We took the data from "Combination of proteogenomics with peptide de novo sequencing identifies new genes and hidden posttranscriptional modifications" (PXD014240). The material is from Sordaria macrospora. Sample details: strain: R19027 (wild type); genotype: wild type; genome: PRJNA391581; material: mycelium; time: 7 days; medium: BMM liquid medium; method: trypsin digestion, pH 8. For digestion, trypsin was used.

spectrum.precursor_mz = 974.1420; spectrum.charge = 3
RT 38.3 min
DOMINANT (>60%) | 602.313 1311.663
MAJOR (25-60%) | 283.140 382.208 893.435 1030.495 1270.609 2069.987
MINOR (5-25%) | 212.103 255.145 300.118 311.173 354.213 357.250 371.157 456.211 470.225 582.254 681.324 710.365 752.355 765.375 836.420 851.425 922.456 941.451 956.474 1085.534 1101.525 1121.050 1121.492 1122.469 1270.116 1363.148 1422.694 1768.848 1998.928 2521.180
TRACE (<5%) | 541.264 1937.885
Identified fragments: 602.313 (y6); 765.375 (y7 +Y); 836.420 (y8 +A); 893.435 (y9 +G); 1030.495 (y10 +H); 1101.525 (y11 +A); 1311.663 (y13 +PI); 1768.848 (y17); 1998.928 (y19 +TE); 2069.987 (y20 +A); 1270.116 (y25²⁺); 311.173 (b4); 382.208 (b5 +A); 681.324 (b8 +PSD); 752.355 (b9 +A); 851.425 (b10 +V); 922.456 (b11 +A); 1422.694 (y14-NH3); 2521.180 (y25-H2O); 354.213 (a5); 212.103 (int. PGG); 283.140 (int. PGGA); 300.118 (int. PSD); 371.157 (int. APSD); 456.211 (int. PGTAE); 470.225 (int. PSDAV); 541.264 (int. PSDAVA)
Top candidate: VPGGAPSDAVATESNQQPIAHGAYPGTAEK
Chance of being right: 90%
Close rivals: nothing close
PTMs: none | Molecular formula: C125H194N36O45 | Monoisotopic mass: 2919.3999 Da | Precursor mass error: +1.5 ppm | Intensity explained: 80% | Bond coverage: 14 of 29 | Protein match: RRM domain-containing protein (SMACR_00702, A0A8S8ZWS9) | Location: 250-279 | Protein's organism: Sordaria macrospora | Neutral mass: 2919.404 Da